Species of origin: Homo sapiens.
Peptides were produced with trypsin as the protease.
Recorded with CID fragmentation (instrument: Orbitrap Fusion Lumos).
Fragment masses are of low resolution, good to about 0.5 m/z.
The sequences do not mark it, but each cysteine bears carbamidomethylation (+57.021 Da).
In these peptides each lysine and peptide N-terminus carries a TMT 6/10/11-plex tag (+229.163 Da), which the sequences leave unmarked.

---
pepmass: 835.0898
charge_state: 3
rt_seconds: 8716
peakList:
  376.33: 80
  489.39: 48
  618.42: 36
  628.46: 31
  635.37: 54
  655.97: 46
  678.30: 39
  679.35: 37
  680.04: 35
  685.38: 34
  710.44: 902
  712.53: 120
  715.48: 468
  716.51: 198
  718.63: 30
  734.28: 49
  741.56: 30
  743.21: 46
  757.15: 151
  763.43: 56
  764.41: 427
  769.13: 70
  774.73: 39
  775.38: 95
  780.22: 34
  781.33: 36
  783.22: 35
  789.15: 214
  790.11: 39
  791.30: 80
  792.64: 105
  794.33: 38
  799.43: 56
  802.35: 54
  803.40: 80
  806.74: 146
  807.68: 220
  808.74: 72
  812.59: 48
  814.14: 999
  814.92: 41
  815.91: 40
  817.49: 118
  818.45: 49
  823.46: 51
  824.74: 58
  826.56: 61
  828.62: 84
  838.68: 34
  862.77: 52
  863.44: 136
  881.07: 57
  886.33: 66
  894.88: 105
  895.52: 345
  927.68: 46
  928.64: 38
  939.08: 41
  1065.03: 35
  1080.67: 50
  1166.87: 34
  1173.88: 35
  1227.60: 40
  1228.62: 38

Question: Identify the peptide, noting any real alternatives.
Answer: DFWNQCM[Oxidation]PDHVIPEIK (prob. 0.99)

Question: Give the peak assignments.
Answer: 376.33 [y1], 489.39 [y2], 618.42 [y3], 678.30 [b3], 712.53 [y10^2], 715.48 [y4], 716.51 [y4+i], 764.41 [a4], 775.38 [b4-NH3], 789.15 [b10^2], 792.64 [y11^2 or b4], 828.62 [y5], 894.88 [b12^2], 927.68 [y6], 1227.60 [b7], 1228.62 [b7+i]